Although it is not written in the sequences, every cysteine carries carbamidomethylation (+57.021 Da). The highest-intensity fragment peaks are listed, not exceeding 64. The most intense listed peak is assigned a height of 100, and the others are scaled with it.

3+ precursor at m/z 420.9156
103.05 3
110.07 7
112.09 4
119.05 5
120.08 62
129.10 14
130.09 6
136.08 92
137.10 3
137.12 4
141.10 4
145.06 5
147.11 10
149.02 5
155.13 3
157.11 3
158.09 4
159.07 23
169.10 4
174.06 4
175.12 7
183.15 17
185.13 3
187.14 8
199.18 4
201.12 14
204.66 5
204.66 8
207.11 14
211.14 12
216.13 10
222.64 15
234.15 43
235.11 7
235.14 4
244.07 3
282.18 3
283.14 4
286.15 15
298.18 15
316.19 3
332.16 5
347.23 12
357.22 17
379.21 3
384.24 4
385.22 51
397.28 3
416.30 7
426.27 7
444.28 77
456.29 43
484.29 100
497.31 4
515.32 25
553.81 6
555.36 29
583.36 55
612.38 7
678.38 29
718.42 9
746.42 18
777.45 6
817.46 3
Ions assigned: 147.11 (y1 +K); 234.15 (y2 +S); 347.23 (y3 +L); 444.28 (y4 +P); 222.64 (y4²⁺); 515.32 (y5 +A); 678.38 (y6 +Y); 777.45 (y7 +V); 286.15 (b2 +RE); 385.22 (b3 +V); 484.29 (b4 +V); 583.36 (b5 +V); 746.42 (b6 +Y); 817.46 (b7 +A); 129.10 (y1-H2O); 130.09 (y1-NH3); 216.13 (y2-H2O); 426.27 (y4-H2O); 497.31 (y5-H2O); 357.22 (a3); 456.29 (a4); 555.36 (a5); 718.42 (a6); 141.10 (internal AP-CO); 169.10 (internal AP); 183.15 (internal PL-CO); 201.12 (internal LS); 207.11 (internal YA-CO); 211.14 (internal PL); 235.11 (internal YA); 282.18 (internal APL); 298.18 (internal PLS); 332.16 (internal YAP); 112.09 (imm. R-NH3); 136.08 (imm. Y)
Candidate: REVVVYAPLSK [0.99]
Mods: none
Molecular formula: C58H97N15O16
Error: +0.9 ppm
Matched intensity: 79%
Protein: Lymphoid-specific helicase (HELLS, Q9NRZ9)
Position in protein: 464-474
Order taken from the database: R1-E2

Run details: Material from Homo sapiens was analysed. The sample: strain: HEK293; material: cells; method: SILAC labelling; fraction: 11. The digesting enzyme was trypsin. For these spectra the fragmentation method was HCD.